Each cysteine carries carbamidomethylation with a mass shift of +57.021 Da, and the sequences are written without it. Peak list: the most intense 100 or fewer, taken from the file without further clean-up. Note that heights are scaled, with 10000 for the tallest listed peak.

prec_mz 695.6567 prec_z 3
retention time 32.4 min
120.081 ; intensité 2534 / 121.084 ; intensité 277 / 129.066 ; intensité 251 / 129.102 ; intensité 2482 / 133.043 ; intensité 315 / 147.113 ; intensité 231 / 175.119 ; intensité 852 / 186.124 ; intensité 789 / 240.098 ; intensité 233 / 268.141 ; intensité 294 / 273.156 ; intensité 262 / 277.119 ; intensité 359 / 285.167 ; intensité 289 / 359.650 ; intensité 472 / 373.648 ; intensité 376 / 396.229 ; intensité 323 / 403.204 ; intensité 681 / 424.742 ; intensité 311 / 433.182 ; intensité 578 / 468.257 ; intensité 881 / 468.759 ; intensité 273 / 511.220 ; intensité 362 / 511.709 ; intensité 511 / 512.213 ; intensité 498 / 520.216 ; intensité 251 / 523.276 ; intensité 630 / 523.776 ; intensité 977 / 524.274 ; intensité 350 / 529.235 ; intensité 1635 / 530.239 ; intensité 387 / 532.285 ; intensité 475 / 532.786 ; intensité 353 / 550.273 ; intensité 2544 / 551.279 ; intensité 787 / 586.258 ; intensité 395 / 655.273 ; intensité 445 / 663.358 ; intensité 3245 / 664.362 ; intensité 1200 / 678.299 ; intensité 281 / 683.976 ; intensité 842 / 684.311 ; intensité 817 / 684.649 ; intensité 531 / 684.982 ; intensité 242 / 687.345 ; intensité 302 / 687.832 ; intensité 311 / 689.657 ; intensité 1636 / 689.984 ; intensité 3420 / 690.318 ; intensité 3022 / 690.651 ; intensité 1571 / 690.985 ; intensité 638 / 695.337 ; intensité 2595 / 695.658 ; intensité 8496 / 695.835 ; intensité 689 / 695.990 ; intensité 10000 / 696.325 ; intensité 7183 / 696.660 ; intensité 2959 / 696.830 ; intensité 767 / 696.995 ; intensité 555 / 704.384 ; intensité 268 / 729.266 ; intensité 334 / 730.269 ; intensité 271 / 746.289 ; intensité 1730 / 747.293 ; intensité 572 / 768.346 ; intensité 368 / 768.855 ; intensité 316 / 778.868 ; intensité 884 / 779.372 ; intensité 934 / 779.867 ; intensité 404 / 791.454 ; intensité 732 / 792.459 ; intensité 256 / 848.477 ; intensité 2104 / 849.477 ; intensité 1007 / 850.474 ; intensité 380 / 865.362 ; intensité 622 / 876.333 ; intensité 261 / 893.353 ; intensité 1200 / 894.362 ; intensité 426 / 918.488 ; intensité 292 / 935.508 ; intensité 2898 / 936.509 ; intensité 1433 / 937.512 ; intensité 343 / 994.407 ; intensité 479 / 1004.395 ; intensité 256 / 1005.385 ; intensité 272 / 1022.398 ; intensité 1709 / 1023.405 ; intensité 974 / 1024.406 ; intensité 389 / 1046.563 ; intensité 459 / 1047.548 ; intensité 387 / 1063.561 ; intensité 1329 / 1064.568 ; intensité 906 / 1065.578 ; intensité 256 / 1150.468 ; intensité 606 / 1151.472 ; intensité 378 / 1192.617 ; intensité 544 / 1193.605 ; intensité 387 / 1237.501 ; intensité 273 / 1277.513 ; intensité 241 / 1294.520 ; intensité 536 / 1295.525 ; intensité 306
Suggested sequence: QREN(deam)GCFEQSGKLFNNR (confident)
Chemical formula: C86H133N29O30S
Monoisotopic mass: 2083.9494 Da
Bond coverage: 13 of 16
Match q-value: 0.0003
Neutral mass: 2083.948 Da
Stretches of unproven order: Q1-R2, E3-N4
Labelled peaks: 175.119 y1 | 403.204 y3 | 550.273 y4 | 663.358 y5 | 791.454 y6 | 396.229 y6(2+) | 848.477 y7 | 424.742 y7(2+) | 935.508 y8 | 468.257 y8(2+) | 1063.561 y9 | 532.285 y9(2+) | 1192.617 y10 | 778.868 y13(2+) | 285.167 b2 | 529.235 b4 | 586.258 b5 | 746.289 b6 | 373.648 b6(2+) | 893.353 b7 | 1022.398 b8 | 511.709 b8(2+) | 1150.468 b9 | 1237.501 b10 | 1294.520 b11 | 768.346 b13(2+) | 918.488 y8-17 | 523.276 y9-18(2+) | 523.776 y9-17(2+) | 268.141 b2-17 | 511.220 b4-18 | 729.266 b6-17 | 876.333 b7-17 | 1004.395 b8-18 | 1005.385 b8-17 | 865.362 a7 | 994.407 a8 | 689.657 p-18(3+) | 689.984 p-17(3+) | 695.658 p(3+) | 186.124 int GK | 273.156 int SGK | 277.119 int FE | 120.081 imm F | 133.043 imm C(cam) | 121.084 imm F+i | 468.759 y8(2+)+i | 512.213 b8(2+)+i | 524.274 y9-17(2+)+i | 530.239 b4+i | 532.786 y9(2+)+i | 551.279 y4+i | 664.362 y5+i | 690.318 p-17(3+)+i | 690.651 p-17(3+)+2i | 690.985 p-17(3+)+3i | 695.990 p(3+)+i | 696.325 p(3+)+2i | 696.660 p(3+)+3i | 730.269 b6-17+i | 747.293 b6+i | 768.855 b13(2+)+i | 779.372 y13(2+)+i | 779.867 y13(2+)+2i | 792.459 y6+i | 849.477 y7+i | 850.474 y7+2i | 894.362 b7+i | 936.509 y8+i | 937.512 y8+2i | 1023.405 b8+i | 1024.406 b8+2i | 1064.568 y9+i | 1065.578 y9+2i | 1151.472 b9+i | 1295.525 b11+i

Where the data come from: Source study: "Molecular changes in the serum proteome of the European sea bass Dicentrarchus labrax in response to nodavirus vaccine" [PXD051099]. The sample analysed here came from Dicentrarchus labrax. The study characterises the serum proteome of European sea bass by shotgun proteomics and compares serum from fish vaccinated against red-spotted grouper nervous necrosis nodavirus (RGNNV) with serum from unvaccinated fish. Conditions of this sample: material: blood serum. The protease used was trypsin. Mass spectrometer used: Orbitrap Exploris 480.